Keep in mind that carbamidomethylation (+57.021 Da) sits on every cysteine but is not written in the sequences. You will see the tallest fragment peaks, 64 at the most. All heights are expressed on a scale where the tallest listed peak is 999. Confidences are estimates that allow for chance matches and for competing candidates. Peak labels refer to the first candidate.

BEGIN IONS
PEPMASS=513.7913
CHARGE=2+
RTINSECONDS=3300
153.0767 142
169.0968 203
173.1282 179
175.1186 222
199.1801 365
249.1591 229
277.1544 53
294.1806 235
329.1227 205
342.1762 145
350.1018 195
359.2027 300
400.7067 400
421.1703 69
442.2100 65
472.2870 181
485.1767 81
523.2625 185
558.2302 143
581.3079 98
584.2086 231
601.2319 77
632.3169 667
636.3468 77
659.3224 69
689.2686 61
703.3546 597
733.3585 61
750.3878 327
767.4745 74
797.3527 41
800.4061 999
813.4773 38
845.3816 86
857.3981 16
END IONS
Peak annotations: 175.1186 = y1, 359.2027 = y3, 472.2870 = y4, 632.3169 = y5, 703.3546 = y6, 800.4061 = y7, 400.7067 = y7 2+, 342.1762 = y3-NH3, 199.1801 = a2, 169.0968 = PA internal, 442.2100 = LPAC internal
Hits:
1. ILPACLPSR | 99%
Molecular formula: C45H79N13O12S; Theoretical neutral mass: 1025.5692 Da; Intensity explained: 58%; Cleavages seen: 6 of 8; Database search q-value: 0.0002; Taxon: Salmo salar; Neutral mass: 1025.568 Da; Termini: one end was not made by the enzyme

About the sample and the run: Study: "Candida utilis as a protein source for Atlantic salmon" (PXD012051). Species sampled: Salmo salar. Plasma diluted to 40 µg protein, in-solution trypsin digestion, ZipTip C18 cleanup; nanoLC on 50 cm Acclaim PepMap C18 coupled to Q Exactive, DDA top-10 HCD, label-free MS1 quantification with MaxQuant. Sample conditions: material: blood plasma. Cleavage enzyme: trypsin. The experiment used Q Exactive as its mass spectrometer.